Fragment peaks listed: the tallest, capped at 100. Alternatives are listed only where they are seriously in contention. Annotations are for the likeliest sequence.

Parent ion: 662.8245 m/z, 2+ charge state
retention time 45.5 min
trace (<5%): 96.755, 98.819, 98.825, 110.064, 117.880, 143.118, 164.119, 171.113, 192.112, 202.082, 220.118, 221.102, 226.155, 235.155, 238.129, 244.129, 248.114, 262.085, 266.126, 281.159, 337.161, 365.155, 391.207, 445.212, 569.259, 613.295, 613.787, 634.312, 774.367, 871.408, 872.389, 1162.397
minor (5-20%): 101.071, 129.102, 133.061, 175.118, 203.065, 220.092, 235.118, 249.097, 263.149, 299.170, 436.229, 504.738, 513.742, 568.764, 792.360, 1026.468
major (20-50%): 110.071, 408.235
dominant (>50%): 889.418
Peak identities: {"y1": 175.12, "y6": 792.36, "y7": 889.42, "y7 2+": 445.21, "y8": 1026.47, "y8 2+": 513.74, "y10 2+": 613.30, "b2": 171.11, "b3": 299.17, "b4": 436.23, "y5-H2O 2+": 337.16, "y7-H2O": 871.41, "y7-NH3": 872.39, "y8-H2O 2+": 504.74, "y9-H2O 2+": 568.76, "y9-NH3 2+": 569.26, "b3-H2O": 281.16, "a2": 143.12, "a4": 408.24, "HP internal": 235.12, "QH-CO internal": 238.13, "QH internal": 266.13, "imm. Q": 101.07, "imm. H": 110.07}
Best match: VAQHPTLC(+57.02)QDR (99%)
Modifications: carbamidomethylation on C8 | Chemical formula: C54H89N19O18S | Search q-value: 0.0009 | Protein: PX domain-containing protein (TRIADDRAFT_53558, B3RPI8) | Precursor neutral mass: 1323.634 Da | Residues whose order the peaks leave open: T6-D10

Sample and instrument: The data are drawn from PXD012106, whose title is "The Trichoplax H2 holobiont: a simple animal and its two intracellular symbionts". The analysed material came from Trichoplax sp. H2. Experimental condition: material: whole animals. The protease here was trypsin. Instrument: Q Exactive; fragmentation: HCD.